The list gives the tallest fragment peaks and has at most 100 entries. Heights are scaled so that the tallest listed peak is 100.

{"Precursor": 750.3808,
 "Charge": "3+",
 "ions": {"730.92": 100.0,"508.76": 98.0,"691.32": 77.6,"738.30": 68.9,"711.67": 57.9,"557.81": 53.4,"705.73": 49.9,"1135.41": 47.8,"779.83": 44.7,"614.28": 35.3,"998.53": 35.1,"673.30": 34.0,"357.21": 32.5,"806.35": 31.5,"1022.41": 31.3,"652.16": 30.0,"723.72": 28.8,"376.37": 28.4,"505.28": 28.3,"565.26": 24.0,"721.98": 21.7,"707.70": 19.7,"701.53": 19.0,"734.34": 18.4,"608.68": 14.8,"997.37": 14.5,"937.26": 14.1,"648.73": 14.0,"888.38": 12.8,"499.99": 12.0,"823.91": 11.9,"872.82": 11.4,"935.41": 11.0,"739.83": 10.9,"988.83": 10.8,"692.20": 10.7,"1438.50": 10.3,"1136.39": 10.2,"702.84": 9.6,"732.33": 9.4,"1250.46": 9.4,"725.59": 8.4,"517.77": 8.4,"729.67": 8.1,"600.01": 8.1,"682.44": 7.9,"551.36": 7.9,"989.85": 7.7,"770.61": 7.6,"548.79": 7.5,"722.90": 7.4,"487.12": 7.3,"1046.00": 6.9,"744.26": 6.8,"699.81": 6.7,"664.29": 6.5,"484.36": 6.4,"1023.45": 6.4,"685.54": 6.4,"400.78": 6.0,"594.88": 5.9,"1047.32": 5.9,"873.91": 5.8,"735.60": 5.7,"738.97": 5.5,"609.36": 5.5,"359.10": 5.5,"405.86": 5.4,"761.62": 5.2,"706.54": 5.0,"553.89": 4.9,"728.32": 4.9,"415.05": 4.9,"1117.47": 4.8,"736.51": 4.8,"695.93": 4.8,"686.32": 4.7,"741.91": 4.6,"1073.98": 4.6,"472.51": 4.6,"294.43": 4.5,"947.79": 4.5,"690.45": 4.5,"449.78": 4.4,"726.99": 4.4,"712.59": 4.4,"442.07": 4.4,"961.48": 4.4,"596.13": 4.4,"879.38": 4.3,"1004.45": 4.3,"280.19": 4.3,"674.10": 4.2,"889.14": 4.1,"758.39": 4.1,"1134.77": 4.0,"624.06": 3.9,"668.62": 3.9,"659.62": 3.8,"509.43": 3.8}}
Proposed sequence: (tmt)-K(tmt)GS(ph)STDISEDWEK(tmt)
Probability: 0.95
Alternative assignments: (tmt)-K(tmt)GSS(ph)TDISEDWEK(tmt) - 0.05
PTMs: a TMT 6/10/11-plex tag on the N-terminus, a TMT 6/10/11-plex tag on K1, phosphorylation on S3 and a TMT 6/10/11-plex tag on K13
Molecular formula: C86[13C]12H157N19[15N]3O35P
Share of listed intensity explained: 53%
Source protein: BSD domain-containing protein 1 (BSDC1, Q9NW68)
Location: 385-397
Neutral mass: 2248.121 Da
Residues whose order the peaks leave open: K1-S3, S4-T5
Ions assigned (top candidate): 376.37 = y1 +K(tmt), 505.28 = y2 +E, 691.32 = y3 +W, 806.35 = y4 +D, 935.41 = y5 +E, 1022.41 = y6 +S, 1135.41 = y7 +I, 1250.46 = y8 +D, 1438.50 = y10 +ST, 557.81 = b6(2+), 614.28 = b7(2+) +I, 779.83 = b10(2+) +SED, 872.82 = b11(2+) +W, 937.26 = b12(2+) +E, 1004.45 = y6-H2O, 1117.47 = y7-H2O, 357.21 = b3-H3PO4(2+), 400.78 = b4-H3PO4(2+), 508.76 = b6-H3PO4(2+), 565.26 = b7-H3PO4(2+), 608.68 = b8-H3PO4(2+), 648.73 = b8-H2O(2+), 730.92 = b10-H3PO4(2+), 823.91 = b11-H3PO4(2+), 888.38 = b12-H3PO4(2+), 673.30 = b9-H3PO4(2+) or y3-H2O, 692.20 = y3 13C, 1023.45 = y6 13C, 1136.39 = y7 13C

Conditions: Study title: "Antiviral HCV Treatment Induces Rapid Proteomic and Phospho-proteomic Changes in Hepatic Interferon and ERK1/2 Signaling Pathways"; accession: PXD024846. Sample from Homo sapiens. Recorded for this sample: material: liver biopsy; clinical group: chronic hepatitis C virus infection; treatment: before and after direct-acting antiviral therapy mixed in TMT plex. Measured on Orbitrap Fusion. Fragment tolerance: 0.5 m/z.